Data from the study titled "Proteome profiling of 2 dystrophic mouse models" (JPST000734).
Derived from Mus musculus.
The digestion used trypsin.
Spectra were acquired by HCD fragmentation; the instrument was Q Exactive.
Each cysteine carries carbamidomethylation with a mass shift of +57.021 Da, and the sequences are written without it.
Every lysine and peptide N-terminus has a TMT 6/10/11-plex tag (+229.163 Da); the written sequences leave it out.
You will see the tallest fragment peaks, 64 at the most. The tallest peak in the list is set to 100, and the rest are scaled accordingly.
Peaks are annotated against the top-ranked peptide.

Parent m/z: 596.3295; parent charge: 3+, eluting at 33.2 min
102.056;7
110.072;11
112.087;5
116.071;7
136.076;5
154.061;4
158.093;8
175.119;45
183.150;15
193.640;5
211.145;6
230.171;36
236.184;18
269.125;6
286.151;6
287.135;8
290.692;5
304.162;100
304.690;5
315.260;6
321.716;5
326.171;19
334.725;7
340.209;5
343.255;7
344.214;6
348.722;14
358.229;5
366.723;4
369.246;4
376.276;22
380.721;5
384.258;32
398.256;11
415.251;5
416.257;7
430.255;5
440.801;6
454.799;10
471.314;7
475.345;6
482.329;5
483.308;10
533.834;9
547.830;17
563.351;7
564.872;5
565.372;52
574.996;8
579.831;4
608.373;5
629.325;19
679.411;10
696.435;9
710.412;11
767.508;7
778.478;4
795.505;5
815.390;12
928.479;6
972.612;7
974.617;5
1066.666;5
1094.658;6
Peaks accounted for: {"175.119": "y1+ +R", "304.162": "y2+ +E", "629.325": "y5+ +PID", "815.390": "y7+ +GE", "928.479": "y8+ +I", "193.640": "b1++ +R", "380.721": "b4++ +IM[+15.9949]N", "430.255": "b5++ +V", "579.831": "b8++ +IGE", "158.093": "y1-NH3+", "286.151": "y2-H2O+", "287.135": "y2-NH3+", "482.329": "b2-NH3+", "696.435": "b4-CH4SO+", "795.505": "b5-CH4SO+", "1094.658": "b8-CH4SO+", "574.996": "precursor-CH4SO+++", "326.171": "internal PID", "102.056": "imm. E", "112.087": "imm. R-NH3", "230.171": "whole tag"}
Likeliest peptide: RIM[+15.9949]NVIGEPIDER
ID confidence: 99%
PTMs: oxidation on M3; Theoretical neutral mass: 1785.9610 Da; Precursor error: +3.2 ppm; Backbone bonds with an ion: 7 of 12; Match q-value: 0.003; From protein: ATP synthase F(1) complex catalytic subunit beta, mitochondrial (Atp5f1b, P56480); Protein positions: 143-155; Species: Mus musculus; Precursor neutral mass: 1785.967 Da